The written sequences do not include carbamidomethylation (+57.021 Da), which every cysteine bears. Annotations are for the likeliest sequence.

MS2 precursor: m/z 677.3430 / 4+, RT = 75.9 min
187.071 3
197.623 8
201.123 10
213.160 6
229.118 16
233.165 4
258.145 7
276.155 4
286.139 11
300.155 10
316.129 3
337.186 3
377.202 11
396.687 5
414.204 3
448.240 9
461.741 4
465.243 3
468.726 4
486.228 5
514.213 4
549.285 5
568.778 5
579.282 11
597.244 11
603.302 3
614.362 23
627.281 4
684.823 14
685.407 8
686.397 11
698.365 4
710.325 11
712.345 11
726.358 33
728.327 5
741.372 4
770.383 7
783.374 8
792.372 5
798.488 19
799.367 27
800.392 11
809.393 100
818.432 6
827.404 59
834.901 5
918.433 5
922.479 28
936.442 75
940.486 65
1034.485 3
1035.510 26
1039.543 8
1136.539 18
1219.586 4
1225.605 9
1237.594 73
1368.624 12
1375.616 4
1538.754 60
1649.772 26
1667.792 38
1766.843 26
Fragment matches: y2 (276.155), y3 (377.202), y4 (448.240), y5 (549.285), y6 (712.345), y7 (799.367), y8 (936.442), y8++ (468.726), y9 (1035.510), y10 (1136.539), y10++ (568.778), y11 (1237.594), y12 (1368.624), y12++ (684.823), y13++ (741.372), y14 (1538.754), y15 (1667.792), y16 (1766.843), b2 (213.160), b4 (465.243), b5 (579.282), b6 (726.358), b7 (827.404), b7++ (414.204), b8 (940.486), b9 (1039.543), b11 (1225.605), y2-H2O (258.145), y8-H2O (918.433), y11-H2O (1219.586), y15-H2O (1649.772), b7-H2O (809.393), b8-H2O (922.479), b8-H2O++ (461.741), int. EG (187.071), int. TV (201.123), int. VE (229.118), int. VEG (286.139), int. EGL (300.155)
Proposed peptides:
- VIHDNFTIVEGLMTTVHSYTATQ[Deamidated]K (prob. 0.99)
Modified residues: deamidation on Q23
Elemental formula: C120H188N30O39S
Monoisotopic mass: 2705.3371 Da
Precursor mass error: +2.2 ppm
Share of listed intensity explained: 82%
Source protein: Glyceraldehyde-3-phosphate dehydrogenase (GPD, Q8WZN0)
Protein's organism: Sordaria macrospora
Order not shown by the fragments: V1-I2, H3-D4, Q23-K24

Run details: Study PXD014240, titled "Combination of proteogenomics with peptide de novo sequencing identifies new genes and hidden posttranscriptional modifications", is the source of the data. This sample is of Sordaria macrospora origin. Mycelium ground in liquid nitrogen, buffer extraction, ethanol precipitation, trypsin or GluC digestion; fractionated peptides on Ultimate 3000 nanoLC with Q Exactive HF, or unfractionated on Orbitrap Fusion Lumos for label-free quantification and PRM; PEAKS searches. Sample details: strain: R19027 (wild type); genotype: wild type; genome: PRJNA391581; material: mycelium; time: 7 days; medium: BMM liquid medium; method: trypsin digestion, pH 8. The digest was prepared with trypsin.